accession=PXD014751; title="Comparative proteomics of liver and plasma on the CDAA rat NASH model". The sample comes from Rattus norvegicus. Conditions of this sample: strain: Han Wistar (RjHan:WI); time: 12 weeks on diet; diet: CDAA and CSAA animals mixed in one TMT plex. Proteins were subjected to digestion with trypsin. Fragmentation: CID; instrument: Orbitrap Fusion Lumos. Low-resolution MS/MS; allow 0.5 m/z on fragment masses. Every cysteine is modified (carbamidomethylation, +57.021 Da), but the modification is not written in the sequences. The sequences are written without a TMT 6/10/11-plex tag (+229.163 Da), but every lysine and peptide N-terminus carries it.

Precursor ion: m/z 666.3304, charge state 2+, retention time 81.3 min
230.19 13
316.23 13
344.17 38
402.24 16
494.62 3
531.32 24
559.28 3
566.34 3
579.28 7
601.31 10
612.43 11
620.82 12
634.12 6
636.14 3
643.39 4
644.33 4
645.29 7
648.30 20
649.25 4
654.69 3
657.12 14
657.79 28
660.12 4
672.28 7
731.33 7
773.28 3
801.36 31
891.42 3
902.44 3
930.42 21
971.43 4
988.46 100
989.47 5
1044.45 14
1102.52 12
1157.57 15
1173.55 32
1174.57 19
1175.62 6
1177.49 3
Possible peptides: {"NPCAEENLR": "99%"}
Modifications: only the fixed ones
Chemical formula: C51[13C]4H91N16[15N]O19S
Calculated mass: 1330.6502 Da
Precursor mass error: -3.0 ppm
Matched intensity: 62%
Backbone bonds with an ion: 8 of 8
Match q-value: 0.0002
From protein: F-box only protein 6 (Fbxo6, Q923V4)
Protein positions: 82-90
Species: Rattus norvegicus
Neutral mass: 1330.646 Da
Fragment matches: 316.23: a1; 344.17: b1; 402.24: y3; 531.32: y4; 601.31: b3; 643.39: y5-NH3; 657.12: parent-H2O^2+; 672.28: b4; 731.33: y6; 773.28: a5; 801.36: b5; 891.42: y7; 902.44: a6; 930.42: b6; 971.43: y8-NH3; 988.46: y8; 989.47: y8 iso1; 1044.45: b7; 1157.57: b8